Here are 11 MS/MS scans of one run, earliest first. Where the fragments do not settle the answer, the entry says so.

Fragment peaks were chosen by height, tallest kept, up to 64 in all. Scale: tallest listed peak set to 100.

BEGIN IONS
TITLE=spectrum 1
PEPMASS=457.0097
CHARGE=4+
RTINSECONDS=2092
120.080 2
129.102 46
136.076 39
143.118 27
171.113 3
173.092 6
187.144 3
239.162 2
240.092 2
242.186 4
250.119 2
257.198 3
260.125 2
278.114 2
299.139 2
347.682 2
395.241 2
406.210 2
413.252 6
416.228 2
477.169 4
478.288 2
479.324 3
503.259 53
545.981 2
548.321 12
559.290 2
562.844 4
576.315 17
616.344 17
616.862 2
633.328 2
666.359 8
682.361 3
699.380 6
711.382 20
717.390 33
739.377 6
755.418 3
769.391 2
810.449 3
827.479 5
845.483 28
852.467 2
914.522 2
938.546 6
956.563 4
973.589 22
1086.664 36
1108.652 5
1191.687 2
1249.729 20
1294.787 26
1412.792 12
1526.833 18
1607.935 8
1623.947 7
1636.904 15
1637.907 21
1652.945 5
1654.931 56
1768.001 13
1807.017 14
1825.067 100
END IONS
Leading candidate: no reliable match

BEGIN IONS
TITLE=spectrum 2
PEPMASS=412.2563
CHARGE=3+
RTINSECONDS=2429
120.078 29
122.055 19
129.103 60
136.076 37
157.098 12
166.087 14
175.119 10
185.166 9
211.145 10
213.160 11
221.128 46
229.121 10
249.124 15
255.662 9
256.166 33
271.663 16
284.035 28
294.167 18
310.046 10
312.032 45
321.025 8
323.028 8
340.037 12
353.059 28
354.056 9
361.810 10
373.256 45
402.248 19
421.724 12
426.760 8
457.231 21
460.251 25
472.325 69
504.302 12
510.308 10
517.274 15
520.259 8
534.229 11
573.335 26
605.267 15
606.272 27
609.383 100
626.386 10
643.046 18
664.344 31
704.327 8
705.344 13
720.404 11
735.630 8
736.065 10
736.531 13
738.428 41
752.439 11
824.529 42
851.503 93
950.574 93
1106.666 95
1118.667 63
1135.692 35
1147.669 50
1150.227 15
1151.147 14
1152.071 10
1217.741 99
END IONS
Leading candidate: not identified

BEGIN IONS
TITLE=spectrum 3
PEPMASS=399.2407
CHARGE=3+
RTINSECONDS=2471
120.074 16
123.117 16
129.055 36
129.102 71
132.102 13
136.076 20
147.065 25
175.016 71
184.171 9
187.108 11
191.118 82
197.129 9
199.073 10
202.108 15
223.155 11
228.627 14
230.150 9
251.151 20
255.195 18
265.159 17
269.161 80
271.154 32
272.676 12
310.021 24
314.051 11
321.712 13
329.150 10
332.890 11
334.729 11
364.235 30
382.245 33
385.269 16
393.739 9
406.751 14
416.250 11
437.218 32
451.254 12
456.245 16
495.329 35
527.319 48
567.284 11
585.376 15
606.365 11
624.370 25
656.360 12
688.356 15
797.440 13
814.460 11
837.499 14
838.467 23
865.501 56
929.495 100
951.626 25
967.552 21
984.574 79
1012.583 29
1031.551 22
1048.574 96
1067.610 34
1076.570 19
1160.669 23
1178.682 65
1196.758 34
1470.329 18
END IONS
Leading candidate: KTKDVEILHL
Conf.: very strong
Other contenders: none found
Modified residues: none
Backbone bonds with an ion: 8 of 9
Ion assignments: y(1)+ (132.102) | b(4)-NH3++ (228.627) | b(2)+ (230.150) | y(2)-H2O+ (251.151) | y(2)+ (269.161) | y(3)-H2O+ (364.235) | y(3)+ (382.245) | b(4)-NH3+ (456.245) | y(4)+ (495.329) | y(5)-H2O+ (606.365) | y(5)+ (624.370) | b(7)-NH3+ (797.440) | b(7)+ (814.460) | y(7)+ (838.467) | y(9)+ (1067.610)

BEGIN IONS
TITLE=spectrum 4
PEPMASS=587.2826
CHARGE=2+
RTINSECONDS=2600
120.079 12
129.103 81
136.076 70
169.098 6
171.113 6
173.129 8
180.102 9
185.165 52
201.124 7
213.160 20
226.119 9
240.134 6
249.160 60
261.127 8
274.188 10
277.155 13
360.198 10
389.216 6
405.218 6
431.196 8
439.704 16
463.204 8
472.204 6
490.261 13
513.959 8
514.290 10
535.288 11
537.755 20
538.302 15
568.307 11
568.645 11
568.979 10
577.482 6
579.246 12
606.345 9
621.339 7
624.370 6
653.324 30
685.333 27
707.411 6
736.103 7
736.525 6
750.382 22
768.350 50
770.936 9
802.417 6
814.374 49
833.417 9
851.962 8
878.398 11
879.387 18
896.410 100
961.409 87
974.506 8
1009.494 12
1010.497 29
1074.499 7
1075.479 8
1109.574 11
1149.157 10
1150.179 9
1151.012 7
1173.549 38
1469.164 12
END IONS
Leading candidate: unassigned

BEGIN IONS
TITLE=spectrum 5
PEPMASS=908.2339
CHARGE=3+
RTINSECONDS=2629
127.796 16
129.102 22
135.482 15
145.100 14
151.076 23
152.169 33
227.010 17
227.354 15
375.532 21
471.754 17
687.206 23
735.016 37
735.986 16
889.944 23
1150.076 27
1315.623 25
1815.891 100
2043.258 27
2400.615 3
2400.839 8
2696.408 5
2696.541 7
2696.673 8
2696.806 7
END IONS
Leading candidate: no confident match

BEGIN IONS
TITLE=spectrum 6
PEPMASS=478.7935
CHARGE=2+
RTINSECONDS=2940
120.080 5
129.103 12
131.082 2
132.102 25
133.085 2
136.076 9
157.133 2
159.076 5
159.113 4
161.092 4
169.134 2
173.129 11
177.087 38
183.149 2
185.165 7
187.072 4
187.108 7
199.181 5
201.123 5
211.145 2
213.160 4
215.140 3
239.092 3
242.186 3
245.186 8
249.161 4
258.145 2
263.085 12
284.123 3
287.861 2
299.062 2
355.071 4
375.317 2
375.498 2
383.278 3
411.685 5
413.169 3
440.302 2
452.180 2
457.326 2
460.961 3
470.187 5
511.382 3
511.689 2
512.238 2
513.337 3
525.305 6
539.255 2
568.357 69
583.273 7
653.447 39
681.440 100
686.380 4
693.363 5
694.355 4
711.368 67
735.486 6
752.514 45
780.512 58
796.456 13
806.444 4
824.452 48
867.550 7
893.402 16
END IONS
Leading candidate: no confident match

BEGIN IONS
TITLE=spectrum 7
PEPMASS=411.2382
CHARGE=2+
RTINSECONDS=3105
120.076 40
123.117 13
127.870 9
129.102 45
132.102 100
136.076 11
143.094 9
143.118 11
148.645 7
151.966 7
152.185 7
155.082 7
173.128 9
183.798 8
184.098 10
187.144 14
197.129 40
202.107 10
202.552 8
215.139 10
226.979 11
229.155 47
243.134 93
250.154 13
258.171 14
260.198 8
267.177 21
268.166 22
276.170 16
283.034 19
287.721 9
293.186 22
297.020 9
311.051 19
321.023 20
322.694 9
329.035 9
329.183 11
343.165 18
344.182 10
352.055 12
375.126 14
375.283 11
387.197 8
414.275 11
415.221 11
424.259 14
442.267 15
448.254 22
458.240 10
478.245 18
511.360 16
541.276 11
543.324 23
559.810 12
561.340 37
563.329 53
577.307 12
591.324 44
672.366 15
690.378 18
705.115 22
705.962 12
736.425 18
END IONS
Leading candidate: not identified

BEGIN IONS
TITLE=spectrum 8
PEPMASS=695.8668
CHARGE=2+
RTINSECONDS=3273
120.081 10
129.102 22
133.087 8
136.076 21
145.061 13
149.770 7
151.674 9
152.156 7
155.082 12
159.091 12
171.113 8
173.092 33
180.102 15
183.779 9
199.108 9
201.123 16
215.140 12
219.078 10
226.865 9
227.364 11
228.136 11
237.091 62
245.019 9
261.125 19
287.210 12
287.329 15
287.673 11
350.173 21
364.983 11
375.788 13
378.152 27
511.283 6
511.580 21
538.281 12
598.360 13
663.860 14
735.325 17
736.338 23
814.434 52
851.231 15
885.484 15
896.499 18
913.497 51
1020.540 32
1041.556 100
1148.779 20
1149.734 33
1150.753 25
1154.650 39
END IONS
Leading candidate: KLQDLTDVQIM(ox)A
Conf.: strong
Other contenders: none found
Modified residues: oxidation on M11
Backbone bonds with an ion: 5 of 11
Ion assignments: y(2)-CH4SO+ (173.092) | y(2)+ (237.091) | y(3)+ (350.173) | b(5)+ (598.360) | b(7)+ (814.434) | b(8)+ (913.497) | b(9)+ (1041.556) | b(10)+ (1154.650)

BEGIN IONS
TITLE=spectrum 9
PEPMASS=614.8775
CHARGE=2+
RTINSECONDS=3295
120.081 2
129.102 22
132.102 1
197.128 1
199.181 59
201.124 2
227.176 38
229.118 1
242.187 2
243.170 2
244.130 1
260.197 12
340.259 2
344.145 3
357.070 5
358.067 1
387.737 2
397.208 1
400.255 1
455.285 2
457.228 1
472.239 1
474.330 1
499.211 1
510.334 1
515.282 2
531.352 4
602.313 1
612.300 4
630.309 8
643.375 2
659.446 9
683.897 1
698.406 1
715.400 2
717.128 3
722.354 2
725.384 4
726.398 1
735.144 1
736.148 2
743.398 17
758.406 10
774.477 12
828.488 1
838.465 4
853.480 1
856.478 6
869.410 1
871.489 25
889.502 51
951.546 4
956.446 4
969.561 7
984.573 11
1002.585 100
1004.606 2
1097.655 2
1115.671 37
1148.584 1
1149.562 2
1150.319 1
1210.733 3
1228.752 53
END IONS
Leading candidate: LLIDDKGTIKL
Conf.: very strong
Other contenders: none found
Modified residues: none
Backbone bonds with an ion: 10 of 10
Ion assignments: y(1)+ (132.102) | a(2)+ (199.181) | internal-ID-CO (201.124) | b(2)+ (227.176) | internal-ID (229.118) | y(2)-H2O+ (242.187) | y(2)-NH3+ (243.170) | internal-DK (244.130) | y(2)+ (260.197) | b(3)+ (340.259) | internal-IDD (344.145) | y(7)++ (387.737) | internal-KGTI (400.255) | b(4)+ (455.285) | internal-LIDD (457.228) | internal-IDDK (472.239) | y(4)+ (474.330) | y(5)+ (531.352) | y(6)+ (659.446) | b(6)+ (698.406) | y(7)+ (774.477) | a(8)+ (828.488) | b(8)-H2O+ (838.465) | b(8)+ (856.478) | y(8)-H2O+ (871.489) | y(8)+ (889.502) | b(9)-H2O+ (951.546) | b(9)+ (969.561) | y(9)-H2O+ (984.573) | y(9)+ (1002.585) | b(10)+ (1097.655) | y(10)+ (1115.671) | p+ (1228.752)

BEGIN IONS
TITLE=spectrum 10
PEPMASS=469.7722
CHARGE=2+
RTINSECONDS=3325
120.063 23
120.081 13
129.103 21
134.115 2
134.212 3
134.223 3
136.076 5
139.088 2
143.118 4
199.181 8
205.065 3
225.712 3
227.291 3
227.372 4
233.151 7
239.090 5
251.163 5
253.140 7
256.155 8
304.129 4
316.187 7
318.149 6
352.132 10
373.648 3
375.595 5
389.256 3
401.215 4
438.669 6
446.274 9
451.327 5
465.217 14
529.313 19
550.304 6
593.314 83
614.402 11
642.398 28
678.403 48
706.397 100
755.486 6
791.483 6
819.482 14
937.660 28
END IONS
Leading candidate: KLFGM(ox)IIT
Conf.: strong
Other contenders: none found
Modified residues: oxidation on M5
Backbone bonds with an ion: 5 of 7
Ion assignments: immonium F (120.081) | internal-GM(ox) (205.065) | y(2)+ (233.151) | internal-GM(ox)I (318.149) | internal-FGM(ox) (352.132) | b(3)+ (389.256) | b(4)+ (446.274) | internal-LFGM(ox) (465.217) | b(5)-CH4SO+ (529.313) | b(5)+ (593.314) | b(6)-CH4SO+ (642.398) | a(6)+ (678.403) | b(6)+ (706.397) | b(7)-CH4SO+ (755.486) | a(7)+ (791.483) | b(7)+ (819.482)

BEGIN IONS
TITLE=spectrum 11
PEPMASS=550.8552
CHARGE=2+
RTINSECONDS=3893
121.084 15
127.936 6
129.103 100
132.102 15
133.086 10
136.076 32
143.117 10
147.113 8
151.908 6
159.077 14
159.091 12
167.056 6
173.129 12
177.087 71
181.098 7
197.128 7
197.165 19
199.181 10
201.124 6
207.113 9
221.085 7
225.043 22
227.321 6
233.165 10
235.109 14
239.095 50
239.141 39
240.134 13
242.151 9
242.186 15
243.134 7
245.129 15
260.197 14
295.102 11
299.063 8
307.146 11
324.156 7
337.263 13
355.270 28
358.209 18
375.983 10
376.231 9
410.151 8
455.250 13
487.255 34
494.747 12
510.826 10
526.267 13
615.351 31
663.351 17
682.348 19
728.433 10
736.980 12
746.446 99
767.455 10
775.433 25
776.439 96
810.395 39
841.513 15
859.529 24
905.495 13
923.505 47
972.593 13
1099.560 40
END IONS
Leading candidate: KLIPFLEKL
Conf.: weak
Other contenders: KLLTKEQLK - very weak
The evidence is split between these peptides.
Ion assignments for the first candidate: y(1)+ (132.102) | b(2)+ (242.186) | y(2)+ (260.197) | b(3)-H2O+ (337.263) | b(3)+ (355.270) | y(6)-H2O+ (728.433) | y(6)+ (746.446) | b(7)+ (841.513) | y(7)+ (859.529)

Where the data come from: The sample is from Homo sapiens. Cell pellets lysed in IGEPAL buffer; serial immunoaffinity capture (BB7.2 then W6/32); acid elution, 5 kDa filter, C18 desalting, iRT spike; nanoLC-MS/MS on Q Exactive Plus, DDA, HCD. Experimental condition: strain: SU-DIPG35; material: cultured cells; health: diffuse intrinsic pontine glioma; medium: tumor stem medium; extract: HLA-A2 peptide pull-down (BB7.2); method: Q Exactive Plus, nanoLC-MS/MS DDA. Measurement was carried out with no protease digestion.